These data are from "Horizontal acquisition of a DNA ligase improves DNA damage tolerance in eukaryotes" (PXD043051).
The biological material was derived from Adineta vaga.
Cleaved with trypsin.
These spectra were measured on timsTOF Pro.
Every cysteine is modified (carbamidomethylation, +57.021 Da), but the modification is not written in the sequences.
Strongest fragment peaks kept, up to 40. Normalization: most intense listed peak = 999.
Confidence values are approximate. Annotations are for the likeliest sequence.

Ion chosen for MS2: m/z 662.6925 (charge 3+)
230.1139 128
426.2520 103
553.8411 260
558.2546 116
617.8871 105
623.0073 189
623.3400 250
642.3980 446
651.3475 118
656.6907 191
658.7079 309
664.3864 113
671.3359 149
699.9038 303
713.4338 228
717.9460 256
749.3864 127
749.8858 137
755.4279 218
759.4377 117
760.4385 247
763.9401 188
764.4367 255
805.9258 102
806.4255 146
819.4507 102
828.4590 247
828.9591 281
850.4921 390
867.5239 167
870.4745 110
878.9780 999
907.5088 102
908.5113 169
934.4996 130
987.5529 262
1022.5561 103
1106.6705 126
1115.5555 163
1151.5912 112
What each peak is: 642.3980 [y5] | 713.4338 [y6] | 850.4921 [y7] | 987.5529 [y8] | 664.3864 [y11^2] | 699.9038 [y12^2] | 763.9401 [y13^2] | 828.4590 [y14^2] | 878.9780 [y15^2] | 230.1139 [b2] | 755.4279 [y13-NH3^2] | 819.4507 [y14-H2O^2] | 934.4996 [y16-NH3^2] | 656.6907 [precursor-H2O^3] | 764.4367 [y13^2 13C] | 828.9591 [y14^2 13C]
Peptide: TQTEQAQLVHHAPWVLK
Confidence: very strong
Next best: none
PTMs: none
Chemical formula: C90H140N26O25
Backbone bonds with an ion: 9 of 16
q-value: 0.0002
Precursor neutral mass: 1985.056 Da